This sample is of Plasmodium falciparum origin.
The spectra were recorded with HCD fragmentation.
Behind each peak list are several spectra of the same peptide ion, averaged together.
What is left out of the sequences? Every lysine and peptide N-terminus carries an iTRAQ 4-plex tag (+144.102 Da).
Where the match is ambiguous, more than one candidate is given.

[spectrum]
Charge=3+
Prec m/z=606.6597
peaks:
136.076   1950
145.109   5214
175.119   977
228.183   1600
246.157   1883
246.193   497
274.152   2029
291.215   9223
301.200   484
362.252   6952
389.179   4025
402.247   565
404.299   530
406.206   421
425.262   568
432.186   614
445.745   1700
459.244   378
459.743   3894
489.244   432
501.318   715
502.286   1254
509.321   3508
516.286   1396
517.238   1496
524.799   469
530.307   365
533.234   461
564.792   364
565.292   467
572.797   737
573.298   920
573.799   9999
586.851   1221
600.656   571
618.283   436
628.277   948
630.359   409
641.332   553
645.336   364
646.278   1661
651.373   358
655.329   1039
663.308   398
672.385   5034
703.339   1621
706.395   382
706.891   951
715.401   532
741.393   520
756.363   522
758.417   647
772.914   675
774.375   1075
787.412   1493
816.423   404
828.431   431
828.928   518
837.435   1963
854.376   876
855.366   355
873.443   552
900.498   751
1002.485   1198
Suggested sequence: EDQEKLDYFAK (confident)
Calculated monoisotopic mass: 1816.9572 Da
Intensity explained: 75%
Bond coverage: 10 of 10
Order not fixed by the main ion series: none
Ion assignments: 573.799: b7^2, 291.215: y1, 362.252: y2, 145.109: whole tag, 672.385: y4, 389.179: b2, 459.743: b5^2, 509.321: y3, 274.152: b1, 136.076: imm(Y), 246.157: a1, 646.278: b4, 517.238: b3, 787.412: y5, 516.286: b6^2, 586.851: y7^2, 655.329: b8^2, 706.891: y9-NH3^2, 628.277: b4-H2O, 900.498: y6, 501.318: KLD internal, 772.914: y10^2, 600.656: parent-H2O^3, 402.247: EK internal, 715.401: y9^2, 565.292: b7-H2O^2 M+1, 618.283: a4, 489.244: a3, 630.359: EKLD internal, 706.395: y9-H2O^2, 530.307: QEK internal, 564.792: b7-H2O^2, 645.336: DQEK internal, 651.373: y8^2